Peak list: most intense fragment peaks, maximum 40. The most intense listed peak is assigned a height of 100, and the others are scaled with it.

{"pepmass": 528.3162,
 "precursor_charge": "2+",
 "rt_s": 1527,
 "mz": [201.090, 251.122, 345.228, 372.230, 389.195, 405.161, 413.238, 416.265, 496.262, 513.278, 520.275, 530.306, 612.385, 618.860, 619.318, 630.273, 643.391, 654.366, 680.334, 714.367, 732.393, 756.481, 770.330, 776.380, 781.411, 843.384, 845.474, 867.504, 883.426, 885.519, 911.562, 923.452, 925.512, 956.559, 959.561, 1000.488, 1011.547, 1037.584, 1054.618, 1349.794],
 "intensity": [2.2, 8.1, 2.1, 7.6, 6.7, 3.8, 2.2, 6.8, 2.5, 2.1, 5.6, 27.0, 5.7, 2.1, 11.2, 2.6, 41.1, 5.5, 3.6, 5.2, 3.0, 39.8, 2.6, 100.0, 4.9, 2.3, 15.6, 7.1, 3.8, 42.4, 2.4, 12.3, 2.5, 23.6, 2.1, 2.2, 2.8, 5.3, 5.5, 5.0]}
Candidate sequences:
- VAELLNAGLR, secure
PTMs: none
Chemical formula: C46H82N14O14
Calculated mass: 1054.6135 Da
Mass error: +4.1 ppm
Backbone bonds with an ion: 7 of 9
Neutral mass: 1054.618 Da
Order taken from the database: G8-R10
What each peak is:
y8	885.52
y6	643.39
y7	756.48
y5	530.31
y9	956.56
y8-H2O	867.50
y4	416.27
int AE	201.09
b4	413.24
y3	345.23
y5-NH3	513.28

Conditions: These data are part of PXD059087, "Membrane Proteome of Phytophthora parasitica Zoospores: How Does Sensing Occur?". The sample is from Phytophthora nicotianae. Digestion protease: trypsin. The measurements were made on timsTOF Pro.